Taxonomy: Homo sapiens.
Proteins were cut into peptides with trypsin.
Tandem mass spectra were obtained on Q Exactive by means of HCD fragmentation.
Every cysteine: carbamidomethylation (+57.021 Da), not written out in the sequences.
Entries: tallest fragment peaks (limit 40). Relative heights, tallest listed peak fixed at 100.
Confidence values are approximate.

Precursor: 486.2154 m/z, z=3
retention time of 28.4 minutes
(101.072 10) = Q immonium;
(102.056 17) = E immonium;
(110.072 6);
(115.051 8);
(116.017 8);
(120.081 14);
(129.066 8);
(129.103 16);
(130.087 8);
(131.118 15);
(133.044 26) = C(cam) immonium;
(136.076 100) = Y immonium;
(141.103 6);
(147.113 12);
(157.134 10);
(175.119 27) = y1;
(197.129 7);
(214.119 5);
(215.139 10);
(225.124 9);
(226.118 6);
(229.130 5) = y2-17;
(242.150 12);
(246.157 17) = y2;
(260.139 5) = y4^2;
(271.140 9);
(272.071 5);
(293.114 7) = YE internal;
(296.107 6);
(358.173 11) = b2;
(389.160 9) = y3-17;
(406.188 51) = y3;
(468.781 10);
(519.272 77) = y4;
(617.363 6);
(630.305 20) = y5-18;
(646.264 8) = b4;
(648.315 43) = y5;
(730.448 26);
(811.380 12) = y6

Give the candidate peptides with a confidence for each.
DK[GG]QCYELCAR
P(correct): 99%

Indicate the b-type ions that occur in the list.
b2 and b4.

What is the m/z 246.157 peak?
m/z 246.157 corresponds to y2, i.e. the last 2 residues (AR), charge 1+.

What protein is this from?
Nucleolar pre-ribosomal-associated protein 1 (URB1, O60287), residues 1798 to 1807.

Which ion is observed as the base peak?
m/z 136.076 represents Y immonium, namely the immonium ion of tyrosine.